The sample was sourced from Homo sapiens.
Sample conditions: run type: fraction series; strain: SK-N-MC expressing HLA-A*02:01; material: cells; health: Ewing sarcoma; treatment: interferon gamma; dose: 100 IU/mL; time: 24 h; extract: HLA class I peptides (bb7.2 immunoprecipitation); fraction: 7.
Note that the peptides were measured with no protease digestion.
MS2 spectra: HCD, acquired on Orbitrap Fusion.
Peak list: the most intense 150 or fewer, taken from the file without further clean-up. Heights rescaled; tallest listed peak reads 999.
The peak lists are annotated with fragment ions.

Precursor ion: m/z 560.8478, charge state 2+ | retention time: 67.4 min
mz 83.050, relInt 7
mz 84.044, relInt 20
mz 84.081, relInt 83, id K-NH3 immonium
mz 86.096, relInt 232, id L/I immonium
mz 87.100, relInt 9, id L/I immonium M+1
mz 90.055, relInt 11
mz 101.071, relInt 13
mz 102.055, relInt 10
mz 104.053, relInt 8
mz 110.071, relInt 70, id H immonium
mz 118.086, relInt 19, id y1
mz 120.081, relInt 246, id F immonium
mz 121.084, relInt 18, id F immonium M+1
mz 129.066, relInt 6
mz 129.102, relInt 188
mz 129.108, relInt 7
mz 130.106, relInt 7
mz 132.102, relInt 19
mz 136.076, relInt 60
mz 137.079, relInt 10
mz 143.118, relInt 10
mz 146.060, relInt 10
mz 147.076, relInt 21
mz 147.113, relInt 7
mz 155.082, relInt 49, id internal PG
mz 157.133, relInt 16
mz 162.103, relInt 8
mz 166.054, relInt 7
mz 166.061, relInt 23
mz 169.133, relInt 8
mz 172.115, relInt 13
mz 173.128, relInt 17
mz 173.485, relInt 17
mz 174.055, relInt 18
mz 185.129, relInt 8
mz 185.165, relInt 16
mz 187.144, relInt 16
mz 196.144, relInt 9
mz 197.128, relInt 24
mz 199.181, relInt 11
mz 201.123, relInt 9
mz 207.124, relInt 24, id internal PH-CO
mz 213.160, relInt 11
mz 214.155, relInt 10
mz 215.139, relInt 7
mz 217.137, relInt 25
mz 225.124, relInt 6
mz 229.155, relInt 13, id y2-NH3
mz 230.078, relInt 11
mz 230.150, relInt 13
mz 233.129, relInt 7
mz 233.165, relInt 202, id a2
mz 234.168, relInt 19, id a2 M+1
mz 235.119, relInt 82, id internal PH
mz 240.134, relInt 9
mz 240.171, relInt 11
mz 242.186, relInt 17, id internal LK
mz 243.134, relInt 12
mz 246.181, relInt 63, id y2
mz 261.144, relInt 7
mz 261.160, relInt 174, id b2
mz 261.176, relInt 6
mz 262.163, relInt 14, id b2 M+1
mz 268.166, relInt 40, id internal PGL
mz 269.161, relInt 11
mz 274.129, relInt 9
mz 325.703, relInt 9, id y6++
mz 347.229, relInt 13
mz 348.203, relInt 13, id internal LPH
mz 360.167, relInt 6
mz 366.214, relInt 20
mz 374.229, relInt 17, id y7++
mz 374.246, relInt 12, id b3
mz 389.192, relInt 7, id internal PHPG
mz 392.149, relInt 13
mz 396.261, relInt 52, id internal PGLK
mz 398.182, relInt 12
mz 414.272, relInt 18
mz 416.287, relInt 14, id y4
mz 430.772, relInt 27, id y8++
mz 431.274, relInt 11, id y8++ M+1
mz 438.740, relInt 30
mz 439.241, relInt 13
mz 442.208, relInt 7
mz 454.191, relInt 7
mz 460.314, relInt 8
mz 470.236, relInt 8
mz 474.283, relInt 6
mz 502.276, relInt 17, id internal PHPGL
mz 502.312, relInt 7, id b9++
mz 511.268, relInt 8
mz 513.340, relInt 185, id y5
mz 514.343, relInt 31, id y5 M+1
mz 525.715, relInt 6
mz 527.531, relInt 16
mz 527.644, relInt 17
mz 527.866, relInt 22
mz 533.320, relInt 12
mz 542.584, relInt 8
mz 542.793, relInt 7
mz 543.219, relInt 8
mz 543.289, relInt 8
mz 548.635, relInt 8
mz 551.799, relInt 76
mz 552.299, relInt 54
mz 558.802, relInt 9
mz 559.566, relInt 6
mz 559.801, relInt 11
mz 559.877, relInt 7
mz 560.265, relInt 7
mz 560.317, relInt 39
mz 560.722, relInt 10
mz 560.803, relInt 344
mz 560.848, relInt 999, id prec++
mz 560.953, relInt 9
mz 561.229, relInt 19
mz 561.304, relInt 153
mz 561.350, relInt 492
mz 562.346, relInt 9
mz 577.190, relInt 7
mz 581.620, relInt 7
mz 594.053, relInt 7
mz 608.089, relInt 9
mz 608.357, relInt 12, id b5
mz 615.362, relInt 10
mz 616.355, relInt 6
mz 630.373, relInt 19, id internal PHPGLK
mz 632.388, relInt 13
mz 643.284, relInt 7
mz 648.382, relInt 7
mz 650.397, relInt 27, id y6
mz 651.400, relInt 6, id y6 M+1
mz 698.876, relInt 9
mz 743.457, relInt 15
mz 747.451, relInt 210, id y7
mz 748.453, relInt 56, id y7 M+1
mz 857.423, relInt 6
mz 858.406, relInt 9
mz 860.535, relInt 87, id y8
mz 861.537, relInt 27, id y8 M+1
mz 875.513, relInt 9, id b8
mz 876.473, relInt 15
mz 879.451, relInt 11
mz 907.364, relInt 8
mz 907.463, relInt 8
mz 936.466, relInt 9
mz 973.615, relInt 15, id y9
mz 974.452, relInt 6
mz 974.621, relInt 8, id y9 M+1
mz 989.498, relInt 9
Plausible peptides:
- FLLPHPGLKV, probability 0.99
Modified residues: none | Molecular formula: C56H89N13O11 | Explained intensity: 57% | Precursor neutral mass: 1119.681 Da